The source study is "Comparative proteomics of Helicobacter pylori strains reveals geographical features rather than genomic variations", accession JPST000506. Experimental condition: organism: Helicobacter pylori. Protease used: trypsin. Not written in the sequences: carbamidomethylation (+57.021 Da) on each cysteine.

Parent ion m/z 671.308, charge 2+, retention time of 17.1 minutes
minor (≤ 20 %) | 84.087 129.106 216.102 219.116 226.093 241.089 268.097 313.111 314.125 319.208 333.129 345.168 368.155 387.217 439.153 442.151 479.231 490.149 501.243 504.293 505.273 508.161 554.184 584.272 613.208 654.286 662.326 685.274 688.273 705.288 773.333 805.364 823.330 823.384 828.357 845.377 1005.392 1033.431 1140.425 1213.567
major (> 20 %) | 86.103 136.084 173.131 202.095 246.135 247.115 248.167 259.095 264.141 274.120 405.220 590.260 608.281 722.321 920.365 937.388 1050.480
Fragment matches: 248.167 y2 +TK, 479.231 y4 +CA, 608.281 y5 +E, 722.321 y6 +N, 823.384 y7 +T, 937.388 y8 +N, 1050.480 y9 +L, 1213.567 y10 +Y, 405.220 b3 +QYL, 590.260 y5-H2O, 705.288 y6-NH3, 805.364 y7-H2O, 920.365 y8-NH3, 274.120 b2-H2O, 501.243 b4-H2O, 845.377 b7-H2O, 1005.392 b8-H2O, 264.141 a2
Putative IDs:
1. QYLNTNECATK | 0.99
Theoretical neutral mass: 1340.6031 Da | Intensity explained: 35% | Bonds covered: 8 of 10 | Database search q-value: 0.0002 | Order taken from the database: C8-A9, T10-K11